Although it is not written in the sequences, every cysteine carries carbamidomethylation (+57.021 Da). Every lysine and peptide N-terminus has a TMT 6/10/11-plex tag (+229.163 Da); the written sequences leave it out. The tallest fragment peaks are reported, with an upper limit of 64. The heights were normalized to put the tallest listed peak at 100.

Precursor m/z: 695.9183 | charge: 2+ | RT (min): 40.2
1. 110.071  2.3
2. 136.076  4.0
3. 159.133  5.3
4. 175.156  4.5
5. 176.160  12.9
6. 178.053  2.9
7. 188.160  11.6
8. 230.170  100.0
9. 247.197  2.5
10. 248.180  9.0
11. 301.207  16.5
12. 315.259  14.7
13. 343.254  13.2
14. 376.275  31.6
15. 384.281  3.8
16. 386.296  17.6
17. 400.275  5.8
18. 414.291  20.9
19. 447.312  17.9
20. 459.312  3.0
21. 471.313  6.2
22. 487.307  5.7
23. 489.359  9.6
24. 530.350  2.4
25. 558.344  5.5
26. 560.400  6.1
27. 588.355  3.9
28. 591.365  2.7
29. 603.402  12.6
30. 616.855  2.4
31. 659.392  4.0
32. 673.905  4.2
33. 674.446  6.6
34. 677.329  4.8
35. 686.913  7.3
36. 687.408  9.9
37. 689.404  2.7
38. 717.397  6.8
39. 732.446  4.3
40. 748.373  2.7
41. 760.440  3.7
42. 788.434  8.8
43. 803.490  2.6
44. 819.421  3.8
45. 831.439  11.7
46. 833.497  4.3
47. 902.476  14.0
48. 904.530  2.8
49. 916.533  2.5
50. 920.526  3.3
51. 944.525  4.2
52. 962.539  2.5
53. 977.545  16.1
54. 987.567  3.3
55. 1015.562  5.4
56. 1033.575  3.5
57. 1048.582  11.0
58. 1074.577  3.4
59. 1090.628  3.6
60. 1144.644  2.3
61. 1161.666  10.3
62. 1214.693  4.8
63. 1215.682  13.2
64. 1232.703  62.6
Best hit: INTTELNK (50%); else INTTENLK (45%)
Interpreted peaks (first sequence): 230.170 = whole tag, 376.275 = y1, 315.259 = a1, 343.254 = b1, 603.402 = y3, 1048.582 = y7, 687.408 = precursor-NH3++, 788.434 = b5, 686.913 = precursor-H2O++, 558.344 = b3, 1015.562 = b7, 732.446 = y4, 833.497 = y5, 659.392 = b4, 760.440 = a5, 987.567 = a7, 916.533 = y6-H2O, 530.350 = a3

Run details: Cleaved with trypsin.